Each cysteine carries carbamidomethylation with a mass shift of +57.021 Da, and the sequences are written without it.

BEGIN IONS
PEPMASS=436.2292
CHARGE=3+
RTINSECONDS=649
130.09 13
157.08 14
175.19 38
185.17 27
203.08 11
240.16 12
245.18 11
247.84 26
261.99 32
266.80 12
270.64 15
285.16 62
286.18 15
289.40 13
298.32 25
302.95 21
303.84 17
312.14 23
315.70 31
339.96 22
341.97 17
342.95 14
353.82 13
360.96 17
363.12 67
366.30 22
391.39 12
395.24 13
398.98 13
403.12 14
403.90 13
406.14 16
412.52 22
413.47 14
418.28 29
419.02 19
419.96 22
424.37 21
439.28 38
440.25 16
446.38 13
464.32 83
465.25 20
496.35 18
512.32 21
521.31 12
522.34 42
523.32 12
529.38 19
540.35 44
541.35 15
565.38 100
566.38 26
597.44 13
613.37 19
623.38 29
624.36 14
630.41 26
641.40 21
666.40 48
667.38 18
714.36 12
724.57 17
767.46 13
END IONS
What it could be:
1. RQPGTTTTTTSR [99%]
Modifications: none; Theoretical neutral mass: 1305.6637 Da; Intensity explained: 46%; Backbone bonds with an ion: 8 of 11; Order not shown by the fragments: R1-Q2, P3-G4, T10-S11
Fragment assignments: 175.19 -> y1, 245.18 -> y2-17, 285.16 -> b2, 363.12 -> y3, 439.28 -> b4, 464.32 -> y4, 465.25 -> y4 isotope, 522.34 -> b5-18, 540.35 -> b5, 541.35 -> b5 isotope, 565.38 -> y5, 566.38 -> y5 isotope, 623.38 -> b6-18, 624.36 -> b6-18 isotope, 641.40 -> b6, 666.40 -> y6, 667.38 -> y6 isotope, 767.46 -> y7

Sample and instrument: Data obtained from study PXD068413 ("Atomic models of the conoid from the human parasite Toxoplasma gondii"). The material is from Toxoplasma gondii. Peptides were generated by digestion with trypsin. Note that the instrument was Orbitrap Eclipse. Low-resolution MS/MS; allow 0.5 m/z on fragment masses.